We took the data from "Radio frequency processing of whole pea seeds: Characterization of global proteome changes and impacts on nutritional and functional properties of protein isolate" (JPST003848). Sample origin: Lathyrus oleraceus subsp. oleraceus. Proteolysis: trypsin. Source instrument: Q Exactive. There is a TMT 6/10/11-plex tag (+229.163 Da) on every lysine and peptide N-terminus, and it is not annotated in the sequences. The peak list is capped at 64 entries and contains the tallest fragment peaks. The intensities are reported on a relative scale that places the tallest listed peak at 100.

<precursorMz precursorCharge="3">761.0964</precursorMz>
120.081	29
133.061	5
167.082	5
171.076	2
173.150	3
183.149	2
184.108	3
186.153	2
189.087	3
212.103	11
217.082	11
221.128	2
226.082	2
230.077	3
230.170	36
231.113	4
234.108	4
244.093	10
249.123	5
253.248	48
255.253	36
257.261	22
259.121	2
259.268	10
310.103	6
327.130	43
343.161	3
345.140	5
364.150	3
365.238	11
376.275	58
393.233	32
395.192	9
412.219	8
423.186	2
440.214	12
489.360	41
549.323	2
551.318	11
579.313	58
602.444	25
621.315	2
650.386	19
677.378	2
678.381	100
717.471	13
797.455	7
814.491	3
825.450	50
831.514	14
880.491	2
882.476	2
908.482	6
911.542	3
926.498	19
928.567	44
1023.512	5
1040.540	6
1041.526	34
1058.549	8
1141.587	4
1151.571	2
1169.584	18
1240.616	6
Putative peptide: YWVFTDQALPNDLIK
Confidence: 99%
Alternative assignments: n/a
Modified residues: only the fixed ones; Elemental formula: C103[13C]8H167N21[15N]2O28; Matched intensity: 80%; Backbone bonds with an ion: 14 of 14; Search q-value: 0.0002; Order not shown by the fragments: none
Fragment ions: imm. F at 120.081 | PN-CO internal at 184.108 | TD-CO internal at 189.087 | PN internal at 212.103 | TD internal at 217.082 | FT-CO internal at 221.128 | ND internal at 230.077 | whole tag at 230.170 | FT-H2O internal at 231.113 | DQ internal at 244.093 | FT internal at 249.123 | PND internal at 327.130 | NDL internal at 343.161 | TDQ internal at 345.140 | FTD internal at 364.150 | a1 at 365.238 | y1 at 376.275 | b1 at 393.233 | LPND internal at 440.214 | y2 at 489.360 | a2 at 551.318 | b2 at 579.313 | y3 at 602.444 | a3 at 650.386 | b3 at 678.381 | y4 at 717.471 | a4 at 797.455 | y5-NH3 at 814.491 | b4 at 825.450 | y5 at 831.514 | b5-H2O at 908.482 | y6-NH3 at 911.542 | b5 at 926.498 | y6 at 928.567 | b6-H2O at 1023.512 | b6 at 1041.526 | a7 at 1141.587 | b7-H2O at 1151.571 | b7 at 1169.584 | b8 at 1240.616